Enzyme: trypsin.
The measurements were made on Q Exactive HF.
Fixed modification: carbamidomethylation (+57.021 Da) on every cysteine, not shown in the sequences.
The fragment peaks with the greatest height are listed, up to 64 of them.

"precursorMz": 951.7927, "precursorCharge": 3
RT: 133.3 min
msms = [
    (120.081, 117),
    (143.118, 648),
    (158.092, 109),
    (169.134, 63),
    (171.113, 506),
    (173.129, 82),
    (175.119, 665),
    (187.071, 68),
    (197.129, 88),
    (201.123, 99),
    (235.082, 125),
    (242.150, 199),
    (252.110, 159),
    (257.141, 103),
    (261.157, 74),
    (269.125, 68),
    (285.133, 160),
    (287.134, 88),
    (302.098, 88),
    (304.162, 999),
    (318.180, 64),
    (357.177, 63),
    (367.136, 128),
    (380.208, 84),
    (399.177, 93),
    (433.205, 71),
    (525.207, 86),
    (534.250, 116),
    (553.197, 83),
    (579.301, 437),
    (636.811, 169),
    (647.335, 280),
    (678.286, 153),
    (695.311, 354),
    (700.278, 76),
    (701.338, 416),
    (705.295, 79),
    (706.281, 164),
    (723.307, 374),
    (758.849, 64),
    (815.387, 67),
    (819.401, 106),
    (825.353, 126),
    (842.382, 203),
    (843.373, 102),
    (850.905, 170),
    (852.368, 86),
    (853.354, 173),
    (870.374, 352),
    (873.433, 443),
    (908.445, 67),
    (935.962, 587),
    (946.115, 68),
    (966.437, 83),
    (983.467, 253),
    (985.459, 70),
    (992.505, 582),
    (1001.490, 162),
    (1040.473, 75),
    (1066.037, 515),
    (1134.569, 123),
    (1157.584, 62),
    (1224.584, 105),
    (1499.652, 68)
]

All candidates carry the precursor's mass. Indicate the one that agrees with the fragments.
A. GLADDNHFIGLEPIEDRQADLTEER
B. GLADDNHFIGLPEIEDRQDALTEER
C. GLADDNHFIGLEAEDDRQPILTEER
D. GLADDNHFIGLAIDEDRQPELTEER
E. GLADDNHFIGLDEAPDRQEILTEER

The answer is GLADDNHFIGLAIDEDRQPELTEER, option D. The matched b and y ions number 17 for A, 17 for B, 17 for C, 25 for D and 17 for E.

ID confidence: very high, 99%
Peaks accounted for:
120.08 → immonium F
143.12 → a2
158.09 → y1-NH3
171.11 → b2
175.12 → y1
187.07 → int. AD
242.15 → b3
252.11 → int. NH
257.14 → int. HF-CO
285.13 → int. HF
287.13 → y2-NH3
302.10 → int. ADD
304.16 → y2
318.18 → int. FIG
357.18 → b4
367.14 → int. DNH
399.18 → int. NHF
433.21 → y3
534.25 → y4
579.30 → y9++
636.81 → y10++
647.34 → y5
695.31 → a7
701.34 → y11++
705.30 → b7-H2O
706.28 → b7-NH3
723.31 → b7
758.85 → y12++
815.39 → y13++
842.38 → a8
850.91 → y14++
852.37 → b8-H2O
853.35 → b8-NH3
870.37 → b8
873.43 → y7
935.96 → y16++
946.12 → parent-NH3+++
966.44 → b9-NH3
983.47 → b9
992.51 → y17++
1001.49 → y8
1040.47 → b10
1066.04 → y18++
1134.57 → y19++
1157.58 → y9
1499.65 → y12-NH3